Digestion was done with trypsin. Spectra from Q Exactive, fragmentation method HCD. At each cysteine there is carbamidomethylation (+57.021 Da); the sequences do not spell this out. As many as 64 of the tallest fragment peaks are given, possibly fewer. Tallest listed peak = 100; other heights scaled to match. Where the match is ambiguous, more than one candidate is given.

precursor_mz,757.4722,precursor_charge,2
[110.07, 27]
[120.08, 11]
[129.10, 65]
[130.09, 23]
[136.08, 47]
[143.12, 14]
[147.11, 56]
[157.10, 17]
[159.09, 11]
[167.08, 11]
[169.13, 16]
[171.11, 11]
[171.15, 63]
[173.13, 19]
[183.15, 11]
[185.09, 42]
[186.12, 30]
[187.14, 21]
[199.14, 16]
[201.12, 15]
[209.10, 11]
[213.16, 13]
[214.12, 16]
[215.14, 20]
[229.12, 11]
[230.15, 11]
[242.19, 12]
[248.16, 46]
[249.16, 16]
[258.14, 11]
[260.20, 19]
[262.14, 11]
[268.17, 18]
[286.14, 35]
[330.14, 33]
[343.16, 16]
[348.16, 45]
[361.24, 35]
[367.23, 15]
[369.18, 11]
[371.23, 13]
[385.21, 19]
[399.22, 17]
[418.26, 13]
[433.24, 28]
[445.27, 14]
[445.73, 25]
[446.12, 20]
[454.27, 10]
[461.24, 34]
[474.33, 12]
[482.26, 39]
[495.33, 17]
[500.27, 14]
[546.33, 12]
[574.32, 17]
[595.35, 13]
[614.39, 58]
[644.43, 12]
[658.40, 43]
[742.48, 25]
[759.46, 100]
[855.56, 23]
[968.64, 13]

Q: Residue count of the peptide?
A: Number of residues: 14.

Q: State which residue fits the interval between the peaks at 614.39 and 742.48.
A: Here the gap is 128.09, a match for lysine (K) with its residue mass of 128.09.

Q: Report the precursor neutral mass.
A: Multiplying (m/z − 1.00728) by 2 gives a neutral mass of 1512.930 Da.

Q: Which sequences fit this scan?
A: VVPSYLLKPVAVTK
Probability correct: 99%

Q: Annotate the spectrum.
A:
  129.10 y1-H2O
  130.09 y1-NH3
  136.08 imm. Y
  147.11 y1
  171.15 a2
  199.14 b2
  230.15 y2-H2O
  248.16 y2
  268.17 int(PVA)
  330.14 int(PSY-H2O)
  348.16 int(PSY)
  367.23 int(PVAV)
  371.23 int(VAVT)
  418.26 y4
  461.24 int(PSYL)
  574.32 int(PSYLL)
  614.39 y6
  658.40 y12(2+)
  742.48 y7
  855.56 y8
  968.64 y9

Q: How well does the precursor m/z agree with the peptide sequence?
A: m/z calculated: 757.4713. Resulting error: +1.3 ppm.